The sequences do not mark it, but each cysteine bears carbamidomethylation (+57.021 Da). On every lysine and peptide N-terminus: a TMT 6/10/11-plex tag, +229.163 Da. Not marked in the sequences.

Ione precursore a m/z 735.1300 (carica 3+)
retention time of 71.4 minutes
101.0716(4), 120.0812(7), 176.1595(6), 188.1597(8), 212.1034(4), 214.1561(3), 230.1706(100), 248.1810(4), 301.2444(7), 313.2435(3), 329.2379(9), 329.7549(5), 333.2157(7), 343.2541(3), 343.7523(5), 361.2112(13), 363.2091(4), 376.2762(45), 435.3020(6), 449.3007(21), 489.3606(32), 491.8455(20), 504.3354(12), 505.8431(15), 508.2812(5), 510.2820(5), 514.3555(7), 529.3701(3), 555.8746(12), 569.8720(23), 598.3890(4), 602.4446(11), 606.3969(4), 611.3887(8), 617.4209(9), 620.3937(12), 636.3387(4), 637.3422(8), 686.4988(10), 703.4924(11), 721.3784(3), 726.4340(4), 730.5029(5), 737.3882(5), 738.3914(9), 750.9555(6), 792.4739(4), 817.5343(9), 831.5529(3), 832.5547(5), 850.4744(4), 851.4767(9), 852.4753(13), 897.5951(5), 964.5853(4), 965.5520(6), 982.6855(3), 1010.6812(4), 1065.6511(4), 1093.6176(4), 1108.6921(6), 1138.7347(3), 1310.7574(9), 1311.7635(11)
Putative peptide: VKPNLQTFNTILK 90%
Precursor mass error: -1.2 ppm
Explained intensity: 59%
Backbone bonds with an ion: 11 of 12
From protein: Small ribosomal subunit protein mS39 (Ptcd3, Q14C51)
Position in protein: 327-339
Protein's organism: Mus musculus
Precursor neutral mass: 2202.368 Da
Assigned peaks: y1 (376.2762), y2 (489.3606), y3 (602.4446), y4 (703.4924), y5 (817.5343), y7 (1065.6511), b1 (329.2379), b2 (686.4988), b2²⁺ (343.7523), b4 (897.5951), b4²⁺ (449.3007), b5 (1010.6812), b5²⁺ (505.8431), b6 (1138.7347), b6²⁺ (569.8720), b7²⁺ (620.3937), b9²⁺ (750.9555), b7-H2O²⁺ (611.3887), b10-H2O²⁺ (792.4739), a1 (301.2444), a5 (982.6855), int. PN (212.1034), immonium Q (101.0716), immonium F (120.0812), cleaved tag (230.1706)
Probable second peptide in the scan: MFQTLIQK/2 at m/z 733.95, with y2 (504.3354), b2 (508.2812), y3 (617.4209), b3 (636.3387), y4 (730.5029), b4 (737.3882), y5 (831.5529), b5 (850.4744)

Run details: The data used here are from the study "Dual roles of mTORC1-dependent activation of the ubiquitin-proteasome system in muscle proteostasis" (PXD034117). Sample source (organism): Mus musculus. Sample details: material: skeletal muscle. Peptides were produced with trypsin as the protease. Spectra from Q Exactive HF.